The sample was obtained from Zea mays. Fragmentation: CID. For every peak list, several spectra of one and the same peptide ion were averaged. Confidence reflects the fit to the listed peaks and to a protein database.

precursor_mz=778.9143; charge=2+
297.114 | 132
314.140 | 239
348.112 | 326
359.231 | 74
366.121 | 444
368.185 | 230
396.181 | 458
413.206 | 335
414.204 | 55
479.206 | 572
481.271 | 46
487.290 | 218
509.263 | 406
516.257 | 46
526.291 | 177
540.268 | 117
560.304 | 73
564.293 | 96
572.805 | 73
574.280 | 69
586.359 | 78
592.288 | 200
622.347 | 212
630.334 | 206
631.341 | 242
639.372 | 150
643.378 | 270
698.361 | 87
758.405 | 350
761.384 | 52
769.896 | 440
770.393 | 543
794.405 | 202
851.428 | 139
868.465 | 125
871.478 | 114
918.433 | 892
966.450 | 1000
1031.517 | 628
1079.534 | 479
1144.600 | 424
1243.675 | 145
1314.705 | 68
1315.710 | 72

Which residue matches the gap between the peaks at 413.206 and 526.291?
Spacing 113.085 -> leucine or isoleucine (L/I), residue mass 113.084.

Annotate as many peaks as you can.
297.114 -> b3-NH3, 314.140 -> b3, 359.231 -> y3, 396.181 -> b4-NH3, 413.206 -> b4, 414.204 -> b4 13C, 487.290 -> y5, 509.263 -> b5-NH3, 516.257 -> y10 2+, 526.291 -> b5, 564.293 -> y11-NH3 2+, 572.805 -> y11 2+, 586.359 -> y6, 622.347 -> y12 2+, 639.372 -> b6, 643.378 -> y7, 758.405 -> y8, 769.896 -> p-H2O 2+, 770.393 -> p-NH3 2+, 918.433 -> y9, 1031.517 -> y10, 1144.600 -> y11, 1243.675 -> y12, 1314.705 -> y13, 1315.710 -> y13 13C

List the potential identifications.
QNAVLLC[Carbamidomethyl]DGVGAALR (99%)

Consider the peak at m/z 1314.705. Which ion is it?
m/z 1314.705 is labelled y13, which refers to the last 13 residues (AVLLCDGVGAALR), charge 1+.